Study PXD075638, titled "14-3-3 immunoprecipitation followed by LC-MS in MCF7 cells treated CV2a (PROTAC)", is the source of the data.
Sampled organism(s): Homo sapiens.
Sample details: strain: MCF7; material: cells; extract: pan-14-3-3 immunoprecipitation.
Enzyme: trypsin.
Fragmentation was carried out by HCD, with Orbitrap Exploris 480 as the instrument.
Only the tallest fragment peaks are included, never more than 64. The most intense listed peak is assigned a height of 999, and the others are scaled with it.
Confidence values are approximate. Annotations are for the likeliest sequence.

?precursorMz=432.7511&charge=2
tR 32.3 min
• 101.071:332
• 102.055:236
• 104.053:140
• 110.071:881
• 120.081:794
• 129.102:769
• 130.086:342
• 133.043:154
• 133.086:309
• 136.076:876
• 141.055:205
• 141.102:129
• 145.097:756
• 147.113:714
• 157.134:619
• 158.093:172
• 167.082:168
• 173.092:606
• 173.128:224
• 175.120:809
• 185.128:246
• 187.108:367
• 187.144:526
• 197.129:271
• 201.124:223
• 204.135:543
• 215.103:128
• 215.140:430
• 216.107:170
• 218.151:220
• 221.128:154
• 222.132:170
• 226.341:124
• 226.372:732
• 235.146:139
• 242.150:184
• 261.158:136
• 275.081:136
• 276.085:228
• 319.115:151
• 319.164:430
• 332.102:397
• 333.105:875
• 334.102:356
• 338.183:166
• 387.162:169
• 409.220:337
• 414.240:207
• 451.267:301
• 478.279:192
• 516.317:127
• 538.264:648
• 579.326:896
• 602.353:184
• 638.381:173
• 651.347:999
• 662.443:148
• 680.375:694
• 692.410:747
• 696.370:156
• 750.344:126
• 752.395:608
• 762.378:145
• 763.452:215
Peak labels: imm Q (101.071); imm Y (136.076); a2 (145.097); y1-NH3 (158.093); b2 (173.092); y1 (175.120); y2 (338.183); b4 (414.240); y3 (451.267); y4 (579.326); y5 (692.410); y6 (763.452)
Top candidate: TALQLYR
Assignment confidence: 0.99
Runners-up: none close
Modifications: none
Error: +1.3 ppm
Share of listed intensity explained: 26%
Backbone bonds with an ion: 6 of 6
Source protein: PAN2-PAN3 deadenylation complex catalytic subunit PAN2 (PAN2, Q504Q3)
Taxon: Homo sapiens
Precursor neutral mass: 863.488 Da
Order not shown by the fragments: none